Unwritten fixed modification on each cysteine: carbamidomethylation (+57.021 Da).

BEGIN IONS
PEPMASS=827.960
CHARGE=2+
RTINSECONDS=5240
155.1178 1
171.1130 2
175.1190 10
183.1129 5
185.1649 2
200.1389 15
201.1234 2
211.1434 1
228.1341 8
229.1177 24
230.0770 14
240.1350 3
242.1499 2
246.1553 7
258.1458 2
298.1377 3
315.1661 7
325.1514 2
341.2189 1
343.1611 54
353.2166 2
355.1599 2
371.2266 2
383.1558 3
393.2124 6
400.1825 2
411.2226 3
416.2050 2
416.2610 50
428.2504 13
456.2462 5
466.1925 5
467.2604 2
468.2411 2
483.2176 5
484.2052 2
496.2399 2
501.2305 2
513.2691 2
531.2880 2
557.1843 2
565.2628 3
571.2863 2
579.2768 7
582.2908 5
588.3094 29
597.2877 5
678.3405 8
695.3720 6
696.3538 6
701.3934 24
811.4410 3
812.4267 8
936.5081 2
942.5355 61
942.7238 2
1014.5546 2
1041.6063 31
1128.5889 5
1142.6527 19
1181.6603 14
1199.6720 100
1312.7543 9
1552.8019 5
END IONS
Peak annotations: [(175.1190, "y(1)"), (246.1553, "y(2)"), (416.2610, "y(4)"), (531.2880, "y(5)"), (588.3094, "y(6)"), (701.3934, "y(7)"), (942.5355, "y(9)"), (1041.6063, "y(10)"), (1142.6527, "y(11)"), (1199.6720, "y(12)"), (1312.7543, "y(13)"), (229.1177, "b(2)"), (343.1611, "b(3)"), (456.2462, "b(4)"), (513.2691, "b(5)"), (571.2863, "y(6)-NH3"), (811.4410, "y(8)-H2O"), (812.4267, "y(8)-NH3"), (1181.6603, "y(12)-H2O"), (325.1514, "b(3)-H2O"), (496.2399, "b(5)-NH3"), (597.2877, "b(6)-NH3"), (695.3720, "b(7)-H2O"), (696.3538, "b(7)-NH3"), (936.5081, "b(9)-H2O"), (201.1234, "a(2)"), (315.1661, "a(3)"), (428.2504, "a(4)"), (171.1130, "internal-IG"), (200.1389, "internal-NI-CO"), (228.1341, "internal-NI"), (230.0770, "internal-DN"), (240.1350, "internal-GTV-H2O"), (242.1499, "internal-LQ"), (258.1458, "internal-GTV"), (341.2189, "internal-VLQ"), (371.2266, "internal-IGTV"), (400.1825, "internal-DNIG")]
Assignment: IDNIGTVLQIGDGIAR (99%)
Mods: none
Theoretical neutral mass: 1653.9050 Da
Share of listed intensity explained: 86%
Backbone bonds with an ion: 12 of 15
Organism: Phaeocystis antarctica
Observed mass: 1653.905 Da
Residues whose order the peaks leave open: I1-D2, L8-Q9, G13-I14

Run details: Sample: Phaeocystis antarctica. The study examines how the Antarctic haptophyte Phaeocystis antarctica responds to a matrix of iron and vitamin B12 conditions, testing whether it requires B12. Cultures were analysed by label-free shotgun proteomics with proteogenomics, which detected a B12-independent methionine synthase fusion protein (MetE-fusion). The peptides result from digestion with trypsin. Mass spectrometer: Q Exactive.